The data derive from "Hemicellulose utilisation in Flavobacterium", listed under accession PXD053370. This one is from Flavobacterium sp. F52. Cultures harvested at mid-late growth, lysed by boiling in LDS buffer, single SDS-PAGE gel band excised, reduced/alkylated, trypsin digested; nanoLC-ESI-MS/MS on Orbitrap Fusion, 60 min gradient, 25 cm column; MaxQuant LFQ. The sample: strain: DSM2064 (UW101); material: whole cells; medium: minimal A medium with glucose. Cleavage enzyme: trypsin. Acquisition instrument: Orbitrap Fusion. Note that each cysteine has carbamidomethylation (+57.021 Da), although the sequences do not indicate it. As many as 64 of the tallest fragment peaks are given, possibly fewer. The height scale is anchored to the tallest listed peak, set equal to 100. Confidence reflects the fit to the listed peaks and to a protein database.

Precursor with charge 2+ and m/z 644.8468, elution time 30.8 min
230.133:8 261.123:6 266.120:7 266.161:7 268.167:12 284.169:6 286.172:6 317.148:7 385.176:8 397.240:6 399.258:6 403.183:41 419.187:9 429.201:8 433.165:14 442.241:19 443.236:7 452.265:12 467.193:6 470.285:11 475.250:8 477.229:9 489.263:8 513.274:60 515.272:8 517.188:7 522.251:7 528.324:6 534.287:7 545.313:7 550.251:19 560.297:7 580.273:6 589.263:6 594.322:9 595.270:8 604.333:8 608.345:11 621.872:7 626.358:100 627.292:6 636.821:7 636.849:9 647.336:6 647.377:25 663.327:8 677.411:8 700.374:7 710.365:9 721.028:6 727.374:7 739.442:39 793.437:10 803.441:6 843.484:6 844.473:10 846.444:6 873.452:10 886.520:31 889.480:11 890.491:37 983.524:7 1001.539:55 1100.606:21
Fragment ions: 284.169 y2, 442.241 y4, 513.274 y5, 626.358 y6, 739.442 y7, 886.520 y8, 1001.539 y9, 1100.606 y10, 594.322 y11^2, 403.183 b4, 550.251 b5, 663.327 b6, 266.161 y2-18, 608.345 y6-18, 983.524 y9-18, 385.176 b4-18, 522.251 a5, 475.250 VDFI internal
Ranked matches: {"TSVDFILASAHK": "99%"}
Mods: none | Molecular formula: C58H93N15O18 | Monoisotopic mass: 1287.6823 Da | Mass error: -2.5 ppm | Explained intensity: 53% | Backbone bonds with an ion: 9 of 11 | Measured neutral mass: 1287.679 Da | Residues whose order the peaks leave open: S9-A10, H11-K12